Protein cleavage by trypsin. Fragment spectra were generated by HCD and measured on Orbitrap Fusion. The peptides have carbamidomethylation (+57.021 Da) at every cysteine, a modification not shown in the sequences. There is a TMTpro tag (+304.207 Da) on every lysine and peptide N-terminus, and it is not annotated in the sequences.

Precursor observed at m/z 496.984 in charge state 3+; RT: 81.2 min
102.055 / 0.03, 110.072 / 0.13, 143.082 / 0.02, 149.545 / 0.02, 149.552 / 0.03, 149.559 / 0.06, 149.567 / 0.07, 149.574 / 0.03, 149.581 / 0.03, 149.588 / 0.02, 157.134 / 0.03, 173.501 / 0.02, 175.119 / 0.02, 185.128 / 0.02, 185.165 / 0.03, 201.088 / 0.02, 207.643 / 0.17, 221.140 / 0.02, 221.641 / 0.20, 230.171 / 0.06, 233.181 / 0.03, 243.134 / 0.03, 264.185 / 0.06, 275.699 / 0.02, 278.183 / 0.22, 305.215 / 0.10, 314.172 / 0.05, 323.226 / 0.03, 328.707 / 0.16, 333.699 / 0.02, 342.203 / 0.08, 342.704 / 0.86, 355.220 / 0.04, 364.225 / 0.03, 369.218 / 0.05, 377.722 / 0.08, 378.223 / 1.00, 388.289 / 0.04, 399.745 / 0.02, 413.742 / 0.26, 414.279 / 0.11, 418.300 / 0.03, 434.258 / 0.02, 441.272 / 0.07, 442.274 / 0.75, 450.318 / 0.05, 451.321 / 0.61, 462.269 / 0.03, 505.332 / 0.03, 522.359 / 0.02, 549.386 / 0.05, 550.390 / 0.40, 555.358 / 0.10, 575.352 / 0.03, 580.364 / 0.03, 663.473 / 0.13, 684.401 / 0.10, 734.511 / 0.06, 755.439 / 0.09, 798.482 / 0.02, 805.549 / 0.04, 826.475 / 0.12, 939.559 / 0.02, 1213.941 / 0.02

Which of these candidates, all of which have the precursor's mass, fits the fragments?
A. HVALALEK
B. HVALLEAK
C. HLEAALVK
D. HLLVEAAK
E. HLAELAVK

Result: C, HLEAALVK. b and y ions with a match: 4 for A, 4 for B, 17 for C, 6 for D and 11 for E.

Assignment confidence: confident
Peak labels:
| m/z | ion |
|---|---|
| 378.223 | b4²⁺ |
| 342.704 | b3²⁺ |
| 442.274 | b1 |
| 451.321 | y1 |
| 550.390 | y2 |
| 413.742 | b5²⁺ |
| 278.183 | b2²⁺ |
| 221.641 | b1²⁺ |
| 110.072 | imm(H) |
| 663.473 | y3 |
| 826.475 | b5 |
| 414.279 | a1 |
| 305.215 | whole tag |
| 555.358 | b2 |
| 684.401 | b3 |
| 755.439 | b4 |
| 734.511 | y4 |
| 369.218 | b4-H2O²⁺ |
| 314.172 | int. LEA |
| 805.549 | y5 |
| 243.134 | int. LE |
| 102.055 | imm(E) |
| 157.134 | int. AL-CO |
| 201.088 | int. EA |
| 939.559 | b6 |
| 185.128 | int. AL |
| 798.482 | a5 |
| 275.699 | y2²⁺ |
| 333.699 | b3-H2O²⁺ |
| 143.082 | int. AA |